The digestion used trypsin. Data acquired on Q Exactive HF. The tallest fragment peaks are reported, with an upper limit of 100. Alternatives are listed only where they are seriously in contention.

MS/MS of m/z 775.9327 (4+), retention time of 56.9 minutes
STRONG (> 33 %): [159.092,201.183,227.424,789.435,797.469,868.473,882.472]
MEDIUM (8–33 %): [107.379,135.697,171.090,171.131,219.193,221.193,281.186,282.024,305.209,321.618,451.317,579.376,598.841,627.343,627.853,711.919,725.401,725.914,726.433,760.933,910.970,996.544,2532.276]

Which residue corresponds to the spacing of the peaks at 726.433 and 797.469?
Gap: 71.036 | Match: alanine (A) | Residue mass: 71.037

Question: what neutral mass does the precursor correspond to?
Applying (m/z − 1.00728) × 4 yields 3099.702 Da.

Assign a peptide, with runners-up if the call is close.
[iTRAQ8plex]-GATDDK[iTRAQ8plex]GPVAGWINALEAFQK[iTRAQ8plex] - almost certain

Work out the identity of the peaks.
451.317 = y1+ +K[iTRAQ8plex], 579.376 = y2+ +Q, 726.433 = y3+ +F, 797.469 = y4+ +A, 598.841 = b6++, 627.343 = b7++ +G, 725.401 = b9++ +PV, 760.933 = b10++ +A, 789.435 = b11++ +G, 882.472 = b12++ +W, 159.092 = immonium W, 305.209 = whole tag

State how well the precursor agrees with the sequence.
The error is -3.4 ppm relative to the theoretical m/z of 775.9353.